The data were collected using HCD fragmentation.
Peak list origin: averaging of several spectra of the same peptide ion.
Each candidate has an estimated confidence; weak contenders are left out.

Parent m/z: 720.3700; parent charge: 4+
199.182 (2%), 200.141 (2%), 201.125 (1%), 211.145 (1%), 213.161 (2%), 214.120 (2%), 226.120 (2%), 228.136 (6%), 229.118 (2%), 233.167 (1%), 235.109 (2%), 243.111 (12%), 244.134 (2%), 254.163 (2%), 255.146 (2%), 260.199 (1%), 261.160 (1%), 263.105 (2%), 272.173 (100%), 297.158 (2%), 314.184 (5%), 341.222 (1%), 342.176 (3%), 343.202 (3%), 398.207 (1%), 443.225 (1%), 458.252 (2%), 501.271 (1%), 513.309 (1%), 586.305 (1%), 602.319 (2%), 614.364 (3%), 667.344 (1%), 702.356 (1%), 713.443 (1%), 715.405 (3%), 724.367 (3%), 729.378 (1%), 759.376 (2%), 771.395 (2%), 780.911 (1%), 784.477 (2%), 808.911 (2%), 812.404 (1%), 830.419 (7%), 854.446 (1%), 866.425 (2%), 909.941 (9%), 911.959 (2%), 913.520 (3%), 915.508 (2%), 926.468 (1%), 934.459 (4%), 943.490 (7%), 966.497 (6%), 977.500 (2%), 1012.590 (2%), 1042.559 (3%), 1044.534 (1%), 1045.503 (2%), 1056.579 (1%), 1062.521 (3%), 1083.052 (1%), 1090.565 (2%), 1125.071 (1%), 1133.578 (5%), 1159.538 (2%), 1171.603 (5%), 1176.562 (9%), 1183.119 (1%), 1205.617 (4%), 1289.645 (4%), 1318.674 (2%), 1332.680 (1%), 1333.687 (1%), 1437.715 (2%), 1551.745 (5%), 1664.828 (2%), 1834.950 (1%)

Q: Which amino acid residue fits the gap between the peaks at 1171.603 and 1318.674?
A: The spacing of 147.071 matches phenylalanine (F), whose residue mass is 147.068.

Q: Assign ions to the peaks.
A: int. LN-CO at 200.141 | int. VT at 201.125 | int. NV at 214.120 | int. LN at 228.136 | int. ID at 229.118 | int. FL-CO at 233.167 | int. DF-CO at 235.109 | b3 at 243.111 | int. DK at 244.134 | y2-H2O at 254.163 | y2-NH3 at 255.146 | int. FL at 261.160 | int. DF at 263.105 | y2 at 272.173 | a4 at 314.184 | b4 at 342.176 | int. KVD at 343.202 | b5 at 443.225 | b12^2+ at 586.305 | y5 at 614.364 | y11^2+ at 667.344 | y6 at 713.443 | y12^2+ at 724.367 | y13^2+ at 780.911 | y7 at 784.477 | b9-H2O at 812.404 | y14^2+ at 854.446 | y15^2+ at 911.959 | y8 at 913.520 | a10 at 915.508 | b10-NH3 at 926.468 | b10 at 943.490 | y9 at 1042.559 | b11 at 1056.579 | b12 at 1171.603 | y10 at 1205.617 | b13 at 1318.674 | y11 at 1333.687

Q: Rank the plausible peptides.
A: {"GANVTSDKGIIDFLNQYEEAVKVDPR": "99%"}